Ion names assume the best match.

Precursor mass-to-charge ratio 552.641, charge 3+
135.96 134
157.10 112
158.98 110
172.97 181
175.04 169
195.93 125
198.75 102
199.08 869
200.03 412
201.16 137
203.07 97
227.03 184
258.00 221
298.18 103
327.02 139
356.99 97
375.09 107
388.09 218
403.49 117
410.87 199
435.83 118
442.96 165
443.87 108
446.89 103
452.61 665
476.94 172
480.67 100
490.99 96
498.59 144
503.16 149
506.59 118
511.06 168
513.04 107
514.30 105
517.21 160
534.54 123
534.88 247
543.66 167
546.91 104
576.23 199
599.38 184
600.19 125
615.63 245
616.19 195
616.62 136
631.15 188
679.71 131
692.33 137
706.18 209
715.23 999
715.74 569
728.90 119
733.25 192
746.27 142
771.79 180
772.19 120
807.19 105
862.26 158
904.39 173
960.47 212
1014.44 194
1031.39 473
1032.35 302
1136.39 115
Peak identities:
175.04: y1
375.09: y3
503.16: y4
631.15: y5
960.47: y8
480.67: y8 2+
1031.39: y9
615.63: y11 2+
679.71: y12 2+
715.23: y13 2+
771.79: y14 2+
227.03: b2
298.18: b3
513.04: b10 2+
157.10: y1-H2O
258.00: y2-H2O
199.08: a2
546.91: precursor-H2O 3+
1032.35: y9 iso1
Top candidate: IIAQAKAEAEQQVTR
How sure: 0.99
Mods: none
Molecular formula: C70H122N22O24
Calculated monoisotopic mass: 1654.9002 Da
Share of listed intensity explained: 39%
Source protein: ATP synthase subunit b (atpF, Q0K5M3)
Location: 101-115
Protein's organism: Cupriavidus necator
Residues whose order the peaks leave open: A5-K6, E8-E10, V13-T14

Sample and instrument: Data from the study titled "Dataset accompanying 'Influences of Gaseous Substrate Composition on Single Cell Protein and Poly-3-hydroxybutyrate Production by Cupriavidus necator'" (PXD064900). The sample derives from Cupriavidus necator H16. Sample conditions: strain: H16 (ATCC 17699); material: cell pellet; medium: defined minimal medium DSM 55 modified. The digesting enzyme was trypsin. Data were collected on Orbitrap Fusion Lumos. Fragments were measured at unit resolution, so match them within 0.5 m/z.